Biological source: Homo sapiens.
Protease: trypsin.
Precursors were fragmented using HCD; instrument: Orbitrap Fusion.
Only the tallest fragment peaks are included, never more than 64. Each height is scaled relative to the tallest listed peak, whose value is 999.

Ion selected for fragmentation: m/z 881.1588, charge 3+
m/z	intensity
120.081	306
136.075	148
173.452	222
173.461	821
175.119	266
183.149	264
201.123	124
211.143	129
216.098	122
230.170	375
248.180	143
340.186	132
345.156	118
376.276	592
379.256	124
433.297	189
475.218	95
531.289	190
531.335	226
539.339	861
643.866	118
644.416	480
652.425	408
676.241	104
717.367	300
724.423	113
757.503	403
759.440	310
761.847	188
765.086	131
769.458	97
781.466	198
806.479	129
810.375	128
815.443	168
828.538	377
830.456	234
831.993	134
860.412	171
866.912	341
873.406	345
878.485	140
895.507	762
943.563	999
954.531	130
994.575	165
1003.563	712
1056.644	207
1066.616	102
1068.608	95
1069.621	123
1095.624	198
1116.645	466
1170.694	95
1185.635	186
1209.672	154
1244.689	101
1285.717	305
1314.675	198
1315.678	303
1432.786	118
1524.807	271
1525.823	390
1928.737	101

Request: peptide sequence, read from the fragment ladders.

From precursor m/z 881.1588 and charge 3+, the neutral mass comes to 2640.455 Da.

y fragments, read from the C-terminus, starting with one water and one proton (19.018):
y1 376.276: +357.258 = K(+229.16)
y2 539.339: +163.063 = Y
y3 652.425: +113.086 = L/I
y4 781.466: +129.041 = E
y5 895.507: +114.041 = N
y6 994.575: +99.068 = V
y7 1095.624: +101.049 = T
y8 1209.672: +114.048 = N
Difference between MH+ and the last y ion: 1431.79 = a gap that this step does not resolve

For the b series, read from the N-terminus and start from a proton (1.007):
b? 531.335: +530.328 = a gap that this step does not resolve
b? 644.416: +113.081 = L/I
b? 757.503: +113.087 = L/I
b? 828.538: +71.035 = A
b? 943.563: +115.025 = D
b? 1056.644: +113.081 = L/I
b? 1170.694: +114.050 = N
b? 1285.717: +115.023 = D
b? 1432.786: +147.069 = F

Result: [530.328 Da]LLADLNDFNTVNELYK(tmt), incomplete where a mass is shown. I and L are not distinguished.

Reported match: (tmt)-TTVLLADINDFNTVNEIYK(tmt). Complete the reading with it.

- (tmt)-TTV: calculated 530.327, observed 530.328
The peptide's calculated mass is 2640.442 Da.

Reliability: probable, 90%
Annotated peaks: b7 at 943.563, y2 at 539.339, y5 at 895.507, y1 at 376.276, b4 at 644.416, y3 at 652.425, b5 at 757.503, b6 at 828.538, tag ion at 230.170, Imm-F at 120.081, b10 at 1285.717, b3 at 531.335, b8 at 1056.644, y4 at 781.466, y7 at 1095.624, y6 at 994.575, y8 at 1209.672, Imm-Y at 136.075, y5-NH3 at 878.485, internal TV at 201.123, internal NT at 216.098, b11 at 1432.786, b9 at 1170.694